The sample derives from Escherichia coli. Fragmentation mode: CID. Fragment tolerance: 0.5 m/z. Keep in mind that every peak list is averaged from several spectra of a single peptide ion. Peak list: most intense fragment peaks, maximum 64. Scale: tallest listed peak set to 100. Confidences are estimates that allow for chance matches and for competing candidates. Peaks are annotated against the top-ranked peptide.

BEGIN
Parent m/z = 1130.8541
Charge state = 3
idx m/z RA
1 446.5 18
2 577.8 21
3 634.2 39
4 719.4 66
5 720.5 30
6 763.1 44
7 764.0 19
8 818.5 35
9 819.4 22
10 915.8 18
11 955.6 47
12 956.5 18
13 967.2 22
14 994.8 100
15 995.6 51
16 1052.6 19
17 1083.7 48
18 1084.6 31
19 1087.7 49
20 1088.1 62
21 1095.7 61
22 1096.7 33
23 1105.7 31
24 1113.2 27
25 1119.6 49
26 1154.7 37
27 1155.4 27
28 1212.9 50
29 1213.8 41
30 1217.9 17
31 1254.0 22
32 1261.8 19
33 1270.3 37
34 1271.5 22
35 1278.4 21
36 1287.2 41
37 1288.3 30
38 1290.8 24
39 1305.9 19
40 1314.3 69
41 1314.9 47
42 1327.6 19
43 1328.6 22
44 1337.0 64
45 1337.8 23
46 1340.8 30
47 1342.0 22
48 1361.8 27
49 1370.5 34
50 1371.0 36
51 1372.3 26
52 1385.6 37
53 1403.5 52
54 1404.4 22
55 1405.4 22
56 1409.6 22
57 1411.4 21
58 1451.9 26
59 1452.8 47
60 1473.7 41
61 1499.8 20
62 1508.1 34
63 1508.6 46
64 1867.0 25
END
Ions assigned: {"446.5": "y4", "719.4": "y6", "818.5": "y7", "955.6": "y8", "1083.7": "y9", "1154.7": "y10", "577.8": "y10++", "1340.8": "y12", "994.8": "y18++", "1087.7": "y20++", "1212.9": "y22++", "1270.3": "y23++", "1370.5": "y25++", "1451.9": "y26++", "1403.5": "b12", "1867.0": "b16", "1287.2": "b23++", "1337.0": "b24++", "1385.6": "b12-H2O", "1278.4": "b23-H2O++", "763.1": "y14++ or y21+++", "720.5": "y6 13C", "819.4": "y7 13C", "956.5": "y8 13C", "1084.6": "y9 13C", "1342.0": "y12 13C", "1404.4": "b12 13C"}
Rank 1: EAC(+57.02)QYISDHLADSNFDIASVAQHVC(+57.02)LSPSR (secure, 99%)
Chemical formula: C143H220N42O50S2
Share of listed intensity explained: 47%
Taxon: Escherichia coli
Residues whose order the peaks leave open: E1-Q4, I6-S7, H9-L10, A11-D12, S13-D16, I17-A18, S19-V20, C25-L26, S27-R30